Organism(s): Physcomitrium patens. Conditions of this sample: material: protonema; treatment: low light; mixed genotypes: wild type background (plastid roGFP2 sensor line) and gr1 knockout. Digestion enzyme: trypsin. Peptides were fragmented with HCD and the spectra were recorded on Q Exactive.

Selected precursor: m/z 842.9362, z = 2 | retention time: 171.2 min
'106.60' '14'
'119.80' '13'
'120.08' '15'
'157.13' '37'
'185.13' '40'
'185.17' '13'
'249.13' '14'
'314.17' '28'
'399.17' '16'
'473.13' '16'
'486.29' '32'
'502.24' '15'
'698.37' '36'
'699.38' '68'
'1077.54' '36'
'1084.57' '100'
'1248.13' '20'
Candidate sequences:
1. AIEMGVPDLWSPELK (confidence 90%)
Elemental formula: C77H121N17O23S | Precursor error: +2.2 ppm | Bond coverage: 6 of 14 | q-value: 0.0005 | Protein match: Anaerobic nitrite reductase GLB0 (GLB0, Q9M630) | Protein positions: 139-153 | Species: Physcomitrium patens | Cleavage: one end was not made by the enzyme | Order not fixed by the main ion series: A1-I2, M4-G5, D8-S11, P12-K15
Annotated peaks: 486.29 = y4; 1084.57 = y9; 185.13 = b2; 314.17 = b3; 502.24 = b5; 698.37 = b7; 157.13 = a2